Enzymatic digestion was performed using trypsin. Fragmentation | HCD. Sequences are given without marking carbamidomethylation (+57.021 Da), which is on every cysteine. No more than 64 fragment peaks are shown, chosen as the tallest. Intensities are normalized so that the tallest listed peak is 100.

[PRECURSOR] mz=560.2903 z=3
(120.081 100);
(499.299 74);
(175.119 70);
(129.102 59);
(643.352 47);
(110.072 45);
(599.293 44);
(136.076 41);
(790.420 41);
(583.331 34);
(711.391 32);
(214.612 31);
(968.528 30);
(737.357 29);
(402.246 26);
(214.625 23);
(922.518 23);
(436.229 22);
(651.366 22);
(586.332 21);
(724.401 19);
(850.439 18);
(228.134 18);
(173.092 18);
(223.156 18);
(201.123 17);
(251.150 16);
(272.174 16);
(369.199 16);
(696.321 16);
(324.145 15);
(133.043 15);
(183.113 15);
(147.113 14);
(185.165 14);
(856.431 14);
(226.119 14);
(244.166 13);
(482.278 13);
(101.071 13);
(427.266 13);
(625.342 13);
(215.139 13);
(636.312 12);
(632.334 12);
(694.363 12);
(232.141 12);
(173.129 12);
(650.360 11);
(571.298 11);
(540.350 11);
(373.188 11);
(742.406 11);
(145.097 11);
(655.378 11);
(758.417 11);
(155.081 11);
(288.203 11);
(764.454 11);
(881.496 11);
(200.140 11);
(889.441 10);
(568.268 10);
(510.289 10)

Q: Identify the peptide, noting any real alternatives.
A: KANLLDSM[Oxidation]FGSPGGLR
How sure: near certain, 99%
Other possibilities: none close

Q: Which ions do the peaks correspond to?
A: imm F (120.08), y1 (175.12), b2-17 (183.11), b2 (200.14), internal GGL (228.13), y2 (288.20), y4 (402.25), b4 (427.27), y5 (499.30), b5 (540.35), y6 (586.33), y7-18 (625.34), y7 (643.35), b6 (655.38), b7-18 (724.40), b7 (742.41), y8 (790.42), b8 (889.44)
Likely co-fragmented peptide: HIANYISGIQTIGHR, 3+, precursor 560.64. Ions: b2 (251.15), y3 (369.20), b4 (436.23), y5 (583.33), b5 (599.29), y6 (711.39), b8 (856.43), y8 (881.50), y9 (968.53)